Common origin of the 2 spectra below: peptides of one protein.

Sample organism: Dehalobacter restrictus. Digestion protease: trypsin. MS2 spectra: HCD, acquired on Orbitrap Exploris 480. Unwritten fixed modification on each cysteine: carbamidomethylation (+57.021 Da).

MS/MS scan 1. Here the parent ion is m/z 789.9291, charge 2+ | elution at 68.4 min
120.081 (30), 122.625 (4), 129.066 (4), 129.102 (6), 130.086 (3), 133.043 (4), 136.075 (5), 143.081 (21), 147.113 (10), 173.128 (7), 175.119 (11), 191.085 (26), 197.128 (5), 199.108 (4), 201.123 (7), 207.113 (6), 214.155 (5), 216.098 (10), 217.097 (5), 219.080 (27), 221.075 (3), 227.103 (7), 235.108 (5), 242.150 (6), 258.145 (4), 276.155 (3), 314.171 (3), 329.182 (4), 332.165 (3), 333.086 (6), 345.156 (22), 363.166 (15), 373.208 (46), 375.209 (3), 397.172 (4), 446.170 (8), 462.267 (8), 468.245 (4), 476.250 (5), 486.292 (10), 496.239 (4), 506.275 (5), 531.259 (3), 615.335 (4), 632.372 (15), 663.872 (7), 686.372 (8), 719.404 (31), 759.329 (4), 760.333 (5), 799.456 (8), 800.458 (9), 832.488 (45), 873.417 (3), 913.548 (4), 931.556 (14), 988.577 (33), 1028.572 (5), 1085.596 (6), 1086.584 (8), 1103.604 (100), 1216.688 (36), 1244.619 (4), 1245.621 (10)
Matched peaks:
  120.081 immonium F
  173.128 LS-CO internal
  175.119 y1
  201.123 LS internal
  207.113 a2
  214.155 QL-CO internal
  216.098 SQ internal
  217.097 b2-H2O
  235.108 b2
  242.150 QL internal
  258.145 LSG internal
  329.182 SQL internal
  345.156 b3-H2O
  363.166 b3
  462.267 y4
  476.250 b4
  632.372 y6
  663.872 y13-H2O²⁺
  719.404 y7
  832.488 y8
  913.548 y9-H2O
  931.556 y9
  988.577 y10
  1085.596 y11-H2O
  1086.584 y11-NH3
  1103.604 y11
  1216.688 y12
Best match: FSQLDGVLSGLSSIR (very strong, 99%)

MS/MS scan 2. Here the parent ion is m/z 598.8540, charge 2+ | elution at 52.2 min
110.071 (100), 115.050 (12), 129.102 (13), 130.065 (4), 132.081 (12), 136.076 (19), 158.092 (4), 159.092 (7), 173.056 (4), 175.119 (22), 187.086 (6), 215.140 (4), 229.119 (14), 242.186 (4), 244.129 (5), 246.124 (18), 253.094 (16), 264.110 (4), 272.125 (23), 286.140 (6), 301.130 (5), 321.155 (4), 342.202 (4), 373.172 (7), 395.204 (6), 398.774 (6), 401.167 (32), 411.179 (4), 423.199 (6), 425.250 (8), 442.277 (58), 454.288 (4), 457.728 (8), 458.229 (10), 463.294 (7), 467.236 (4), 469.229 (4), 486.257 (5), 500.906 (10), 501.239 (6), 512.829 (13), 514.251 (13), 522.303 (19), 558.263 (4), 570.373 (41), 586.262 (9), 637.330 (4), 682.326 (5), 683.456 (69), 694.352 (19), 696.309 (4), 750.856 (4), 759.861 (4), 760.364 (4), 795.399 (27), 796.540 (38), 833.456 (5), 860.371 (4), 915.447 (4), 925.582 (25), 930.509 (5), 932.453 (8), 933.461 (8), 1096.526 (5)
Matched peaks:
  158.092 y1-NH3
  173.056 b2
  175.119 y1
  229.119 VE internal
  242.186 LK internal
  244.129 a3
  272.125 b3
  342.202 VEI internal
  373.172 a4
  398.774 y7²⁺
  401.167 b4
  425.250 y4-NH3
  442.277 y4
  454.288 y8-H2O²⁺
  463.294 y8²⁺
  486.257 a5
  512.829 y9²⁺
  514.251 b5
  570.373 y5
  683.456 y6
  796.540 y7
  925.582 y8
Best match: GDVEILKPGLR (very strong, 99%)
Probably mixed in: SWHDGLYHTGDLAYR, 3+, precursor 597.61. Ions: b3 411.179, y4 522.303, y5 637.330, y6 694.352, b6 696.309, y7 795.399, y8 932.453

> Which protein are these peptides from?
Cobyric acid synthase (cobQ, A0A857DH41).

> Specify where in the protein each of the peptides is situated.
GDVEILKPGLR (200-210), FSQLDGVLSGLSSIR (378-392).

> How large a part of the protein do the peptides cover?
5% of the sequence (26 out of 503 residues).